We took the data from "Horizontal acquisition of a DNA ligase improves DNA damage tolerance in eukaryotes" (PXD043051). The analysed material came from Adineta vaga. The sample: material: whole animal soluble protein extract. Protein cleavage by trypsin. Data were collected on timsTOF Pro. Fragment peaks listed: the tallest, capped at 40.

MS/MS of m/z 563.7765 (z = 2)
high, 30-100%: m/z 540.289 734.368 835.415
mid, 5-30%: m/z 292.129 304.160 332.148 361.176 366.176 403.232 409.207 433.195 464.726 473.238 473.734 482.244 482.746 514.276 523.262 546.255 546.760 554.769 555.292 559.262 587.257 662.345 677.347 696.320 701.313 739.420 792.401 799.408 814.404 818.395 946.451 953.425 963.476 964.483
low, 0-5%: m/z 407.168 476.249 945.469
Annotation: y2+ +ER (304.160); y3+ +V (403.232); y4+ +H (540.289); y5+ +H (677.347); y6+ +G (734.368); y7+ +T (835.415); y8+ +Q (963.476); y8++ (482.244); b2+ +YQ (292.129); b5+ +TGH (587.257); y4-NH3+ (523.262); y7-NH3+ (818.395); y7-H2O++ (409.207); y8-H2O+ (945.469); y8-NH3+ (946.451); y8-H2O++ (473.238); a5+ (559.262); precursor-H2O++ (554.769); int(GHH) (332.148); int(HVE) (366.176); int(TGHH) (433.195); y8+ isotope (964.483)
Shortlist:
* YQTGHHVER [near certain, 99%]
Theoretical neutral mass: 1125.5316 Da | Intensity explained: 73% | Backbone bonds with an ion: 7 of 8 | Residues the ladder does not order: E8-R9